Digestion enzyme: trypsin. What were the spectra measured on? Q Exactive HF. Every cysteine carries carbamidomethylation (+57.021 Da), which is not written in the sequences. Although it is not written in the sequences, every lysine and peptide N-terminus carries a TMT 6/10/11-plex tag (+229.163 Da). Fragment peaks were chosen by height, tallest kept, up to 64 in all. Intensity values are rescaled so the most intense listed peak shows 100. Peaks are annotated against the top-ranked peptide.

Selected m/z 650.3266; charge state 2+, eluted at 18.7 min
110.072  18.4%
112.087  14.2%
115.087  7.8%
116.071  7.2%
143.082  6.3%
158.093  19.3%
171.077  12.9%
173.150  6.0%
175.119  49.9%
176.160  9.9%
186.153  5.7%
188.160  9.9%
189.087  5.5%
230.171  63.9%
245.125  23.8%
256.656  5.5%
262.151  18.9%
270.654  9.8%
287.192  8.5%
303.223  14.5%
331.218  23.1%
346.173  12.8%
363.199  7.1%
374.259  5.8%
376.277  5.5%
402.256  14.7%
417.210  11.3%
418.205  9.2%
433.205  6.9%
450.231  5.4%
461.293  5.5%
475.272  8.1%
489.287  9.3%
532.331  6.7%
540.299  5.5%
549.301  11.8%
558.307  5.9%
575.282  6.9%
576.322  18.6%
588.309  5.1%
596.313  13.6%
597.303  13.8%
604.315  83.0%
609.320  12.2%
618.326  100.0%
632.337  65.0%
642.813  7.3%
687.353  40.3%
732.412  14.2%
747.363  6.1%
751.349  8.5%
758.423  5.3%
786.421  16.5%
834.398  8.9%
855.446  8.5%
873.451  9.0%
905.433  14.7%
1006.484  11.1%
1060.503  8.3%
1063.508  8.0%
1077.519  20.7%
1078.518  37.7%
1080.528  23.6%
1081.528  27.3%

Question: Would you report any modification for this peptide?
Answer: Yes, it bears oxidation on M5.

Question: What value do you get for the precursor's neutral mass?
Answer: Using (m/z − 1.00728) × 2, the mass is 1298.639 Da.

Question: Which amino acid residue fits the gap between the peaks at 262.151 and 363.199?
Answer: It works out to 101.048, which fits threonine (T) (residue mass 101.048).

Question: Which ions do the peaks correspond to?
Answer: 175.119 (y1), 262.151 (y2), 363.199 (y3), 450.231 (y4), 549.301 (y5), 331.218 (b1), 402.256 (b2), 489.287 (b3), 604.315 (b4), 751.349 (b5), 158.093 (y1-NH3), 245.125 (y2-NH3), 346.173 (y3-NH3), 433.205 (y4-NH3), 632.337 (y6-CH4SO), 747.363 (y7-CH4SO), 834.398 (y8-CH4SO), 905.433 (y9-CH4SO), 687.353 (b5-CH4SO), 786.421 (b6-CH4SO), 873.451 (b7-CH4SO), 303.223 (a1), 374.259 (a2), 461.293 (a3), 576.322 (a4), 618.326 (p-CH4SO 2+), 112.087 (immonium R-NH3), 230.171 (tag ion)

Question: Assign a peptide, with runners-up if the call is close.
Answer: TASDM[+15.9949]VSTSR, 0.99